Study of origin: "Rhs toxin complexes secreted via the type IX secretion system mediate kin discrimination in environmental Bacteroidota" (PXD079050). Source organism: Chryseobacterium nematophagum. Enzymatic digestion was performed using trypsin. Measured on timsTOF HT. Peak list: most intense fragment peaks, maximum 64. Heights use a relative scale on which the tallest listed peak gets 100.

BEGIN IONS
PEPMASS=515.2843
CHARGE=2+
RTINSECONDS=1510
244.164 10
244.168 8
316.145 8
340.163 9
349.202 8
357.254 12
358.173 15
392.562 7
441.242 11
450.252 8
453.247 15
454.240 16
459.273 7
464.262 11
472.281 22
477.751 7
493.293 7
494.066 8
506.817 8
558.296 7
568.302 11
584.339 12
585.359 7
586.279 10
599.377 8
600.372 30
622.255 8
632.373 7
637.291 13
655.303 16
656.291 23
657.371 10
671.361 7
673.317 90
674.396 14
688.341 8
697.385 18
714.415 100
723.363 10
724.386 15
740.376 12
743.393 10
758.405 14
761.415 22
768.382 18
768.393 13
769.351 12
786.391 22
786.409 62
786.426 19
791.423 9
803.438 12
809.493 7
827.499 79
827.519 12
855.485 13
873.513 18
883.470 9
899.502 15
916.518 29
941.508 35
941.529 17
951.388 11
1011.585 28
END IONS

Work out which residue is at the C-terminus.
Residue: lysine (K).

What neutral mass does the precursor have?
Mass (neutral) 1028.554 Da, computed as (m/z − 1.00728) × 2.

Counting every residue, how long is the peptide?
Number of residues: 9.

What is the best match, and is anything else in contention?
SDINKDLPK, almost certain, 99%

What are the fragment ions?
y2: 244.164
b3: 316.145
y6-NH3++: 349.202
y3: 357.254
int. NKD: 358.173
y4: 472.281
b5: 558.296
y5: 600.372
b6-H2O: 655.303
b6-NH3: 656.291
b6: 673.317
y6-NH3: 697.385
y6: 714.415
a7: 758.405
b7-H2O: 768.393
b7: 786.391
y7-H2O: 809.493
y7: 827.499

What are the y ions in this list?
y2, y3, y4, y5, y6 and y7.